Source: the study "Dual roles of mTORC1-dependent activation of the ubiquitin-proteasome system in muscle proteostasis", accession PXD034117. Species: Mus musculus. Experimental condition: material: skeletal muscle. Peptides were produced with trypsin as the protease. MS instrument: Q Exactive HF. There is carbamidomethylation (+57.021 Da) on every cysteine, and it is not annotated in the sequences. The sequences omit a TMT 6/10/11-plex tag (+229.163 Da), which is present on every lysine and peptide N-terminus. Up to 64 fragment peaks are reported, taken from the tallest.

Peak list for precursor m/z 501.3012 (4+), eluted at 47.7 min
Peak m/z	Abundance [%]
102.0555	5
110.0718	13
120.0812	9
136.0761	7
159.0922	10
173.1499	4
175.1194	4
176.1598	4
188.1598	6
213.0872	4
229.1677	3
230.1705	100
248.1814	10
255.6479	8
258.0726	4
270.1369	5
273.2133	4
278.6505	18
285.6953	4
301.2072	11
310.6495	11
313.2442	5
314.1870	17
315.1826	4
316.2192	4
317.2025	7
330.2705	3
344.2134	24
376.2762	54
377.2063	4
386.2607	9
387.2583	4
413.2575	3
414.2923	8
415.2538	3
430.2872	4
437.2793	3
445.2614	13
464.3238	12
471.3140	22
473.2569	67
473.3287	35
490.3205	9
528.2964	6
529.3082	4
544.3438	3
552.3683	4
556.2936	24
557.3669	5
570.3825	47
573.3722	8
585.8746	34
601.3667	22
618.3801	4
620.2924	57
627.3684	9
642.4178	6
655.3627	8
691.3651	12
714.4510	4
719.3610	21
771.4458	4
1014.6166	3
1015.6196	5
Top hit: NEM[Oxidation]VIGWKPPK
Probability correct: 0.99
Mods: oxidation on M3; Formula: C84[13C]12H155N18[15N]3O22S; Precursor error: +3.3 ppm; Bond coverage: 10 of 10; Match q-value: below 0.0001; From protein: Myomesin-3 (Myom3, A2ABU4); Residues: 716-726; Organism: Mus musculus; Measured neutral mass: 2001.176 Da; Order not fixed by the main ion series: none
Explained peaks: 102.0555 = immonium E | 159.0922 = immonium W | 230.1705 = cleaved tag | 285.6953 = y3²⁺ | 316.2192 = a1 | 344.2134 = b1 | 376.2762 = y1 | 445.2614 = a2 | 464.3238 = y4²⁺ | 473.2569 = b2 | 473.3287 = y2 | 544.3438 = int(WK) | 552.3683 = y3-H2O | 556.2936 = b3-CH4SO | 557.3669 = y5²⁺ | 570.3825 = y3 | 585.8746 = y6²⁺ | 601.3667 = int(GWK) | 620.2924 = b3 | 642.4178 = y7²⁺ | 655.3627 = b4-CH4SO | 691.3651 = a4 | 714.4510 = int(IGWK) | 719.3610 = b4